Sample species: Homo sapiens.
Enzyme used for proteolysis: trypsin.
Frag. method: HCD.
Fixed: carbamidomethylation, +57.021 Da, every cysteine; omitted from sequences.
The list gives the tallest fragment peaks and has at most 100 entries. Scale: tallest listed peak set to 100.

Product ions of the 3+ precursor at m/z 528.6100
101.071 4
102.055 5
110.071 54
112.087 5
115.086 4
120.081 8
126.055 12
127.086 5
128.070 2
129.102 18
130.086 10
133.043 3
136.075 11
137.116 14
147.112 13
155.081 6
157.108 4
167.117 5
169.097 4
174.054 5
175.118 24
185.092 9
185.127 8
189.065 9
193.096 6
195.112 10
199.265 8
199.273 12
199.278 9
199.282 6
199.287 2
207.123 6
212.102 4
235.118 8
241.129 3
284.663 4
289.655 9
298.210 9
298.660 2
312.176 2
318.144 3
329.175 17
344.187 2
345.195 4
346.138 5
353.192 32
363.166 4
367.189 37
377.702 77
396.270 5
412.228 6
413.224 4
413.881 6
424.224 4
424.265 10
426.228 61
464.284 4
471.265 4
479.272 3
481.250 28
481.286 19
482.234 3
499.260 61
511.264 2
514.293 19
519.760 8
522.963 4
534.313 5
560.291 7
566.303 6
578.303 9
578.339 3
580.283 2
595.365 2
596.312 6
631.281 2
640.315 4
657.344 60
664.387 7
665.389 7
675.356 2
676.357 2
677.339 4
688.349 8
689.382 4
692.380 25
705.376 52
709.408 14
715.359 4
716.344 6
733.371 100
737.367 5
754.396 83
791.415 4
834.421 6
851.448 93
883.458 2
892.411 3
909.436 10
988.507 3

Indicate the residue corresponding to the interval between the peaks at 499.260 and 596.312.
Spacing 97.052 -> proline (P), residue mass 97.053.

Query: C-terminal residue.
R, arginine.

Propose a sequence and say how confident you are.
RSPASPHPPPFTHR
Match confidence: secure, 99%
Not ruled out: none

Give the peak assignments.
b(7)+ = 733.37; y(7)+ = 851.45; y(6)+ = 754.40; y(6)++ = 377.70; b(5)+ = 499.26; y(7)++ = 426.23; y(5)+ = 657.34; imm(H) = 110.07; a(7)+ = 705.38; b(7)++ = 367.19; b(5)-H2O+ = 481.25; y(1)+ = 175.12; y(5)++ = 329.18; int. PP = 195.11; b(6)-H2O++ = 289.66; b(6)-H2O+ = 578.30; int. SP = 185.09; int. PH = 235.12; imm(F) = 120.08; y(4)+ = 560.29; int. PH-CO = 207.12; b(6)+ = 596.31; b(4)+ = 412.23; y(7)-NH3+ = 834.42; b(7)-NH3+ = 716.34; y(6)-NH3+ = 737.37; int. PP-CO = 167.12; imm(R-NH3) = 112.09; a(5)+ = 471.27; y(1)-H2O+ = 157.11; y(5)-NH3+ = 640.32; int. PPPFTH = 677.34; y(3)+ = 413.22; b(7)-H2O+ = 715.36; int. PA = 169.10; y(8)+ = 988.51; b(5)-H2O++ = 241.13; b(5)-NH3+ = 482.23; int. PPFTH = 580.28; b(6)++ = 298.66; y(2)+ = 312.18

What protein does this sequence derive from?
Cytoplasmic polyadenylation element-binding protein 4 (CPEB4, Q17RY0), residues 251 to 264.

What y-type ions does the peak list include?
y1, y2, y3, y4, y5, y6, y7 and y8.

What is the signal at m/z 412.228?
The annotation at m/z 412.228 is b(4)+, which stands for the first 4 residues (RSPA), charge 1+.